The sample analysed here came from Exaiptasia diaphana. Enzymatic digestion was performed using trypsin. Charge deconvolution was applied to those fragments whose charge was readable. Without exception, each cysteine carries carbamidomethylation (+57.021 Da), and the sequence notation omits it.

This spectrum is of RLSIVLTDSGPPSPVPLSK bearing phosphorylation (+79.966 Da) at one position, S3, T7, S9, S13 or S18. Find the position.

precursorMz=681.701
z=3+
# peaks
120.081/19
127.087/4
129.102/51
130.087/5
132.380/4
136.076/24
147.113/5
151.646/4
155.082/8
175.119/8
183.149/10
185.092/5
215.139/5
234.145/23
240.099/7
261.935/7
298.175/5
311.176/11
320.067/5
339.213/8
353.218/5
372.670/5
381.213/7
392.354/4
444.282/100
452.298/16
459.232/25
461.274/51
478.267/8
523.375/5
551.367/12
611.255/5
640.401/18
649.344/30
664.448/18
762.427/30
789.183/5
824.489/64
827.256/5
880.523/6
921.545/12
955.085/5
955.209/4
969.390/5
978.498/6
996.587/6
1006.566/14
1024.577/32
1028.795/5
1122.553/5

S3 bears the modification, and the peptide is RLS(ph)IVLTDSGPPSPVPLSK. Ion(s) b5 at 649.344 and b6 at 762.427: match for S3, no match for T7. ion(s): b5 at 649.344, b6 at 762.427 and b8 at 978.498 | fits: S3 | does not fit: S9. Compatible with y9^2 at 461.274, b6 at 762.427 and y8 at 824.489: S3. Not compatible: S13.

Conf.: confident
Ion assignments: {"127.087": "b2-NH3^2", "129.102": "y1-H2O", "130.087": "y1-NH3", "147.113": "y1", "155.082": "int. GP", "185.092": "int. PS", "215.139": "int. LT", "234.145": "y2", "298.175": "int. PLS", "339.213": "b3-H3PO4", "381.213": "int. PSPV", "444.282": "y4", "452.298": "b4-H3PO4", "461.274": "y9^2", "478.267": "int. PPSPV", "551.367": "b5-H3PO4", "640.401": "y6", "649.344": "b5", "664.448": "b6-H3PO4", "762.427": "b6", "824.489": "y8", "880.523": "b8-H3PO4", "921.545": "y9", "978.498": "b8", "1024.577": "b10-H3PO4", "1122.553": "b10"}